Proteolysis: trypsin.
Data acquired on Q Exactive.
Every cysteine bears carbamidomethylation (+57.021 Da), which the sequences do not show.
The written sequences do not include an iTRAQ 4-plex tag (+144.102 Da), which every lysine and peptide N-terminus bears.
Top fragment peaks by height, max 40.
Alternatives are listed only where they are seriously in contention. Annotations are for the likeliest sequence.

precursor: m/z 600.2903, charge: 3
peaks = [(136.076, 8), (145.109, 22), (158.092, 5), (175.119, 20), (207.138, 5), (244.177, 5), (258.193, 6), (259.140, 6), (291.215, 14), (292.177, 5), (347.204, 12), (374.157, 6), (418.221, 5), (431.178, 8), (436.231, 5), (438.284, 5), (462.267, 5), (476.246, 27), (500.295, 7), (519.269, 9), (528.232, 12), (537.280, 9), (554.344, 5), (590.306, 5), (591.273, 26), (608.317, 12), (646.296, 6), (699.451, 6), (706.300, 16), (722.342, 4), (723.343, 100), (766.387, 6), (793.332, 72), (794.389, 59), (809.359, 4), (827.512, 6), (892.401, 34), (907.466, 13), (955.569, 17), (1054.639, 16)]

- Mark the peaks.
  175.119 is y1 +R; 347.204 is y3 +AT; 476.246 is y4 +E; 591.273 is y5 +D; 706.300 is y6 +D; 793.332 is y7 +S; 892.401 is y8 +V; 292.177 is b1 +F; 436.231 is b3 +GS; 537.280 is b4 +T; 608.317 is b5 +A; 723.343 is b6 +D; 907.466 is b8 +AL; 158.092 is y1-NH3; 259.140 is y2-NH3; 418.221 is b3-H2O; 519.269 is b4-H2O; 590.306 is b5-H2O; 145.109 is cleaved tag

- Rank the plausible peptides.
  FGSTADALVSDDEATR
Confidence in the match: 99%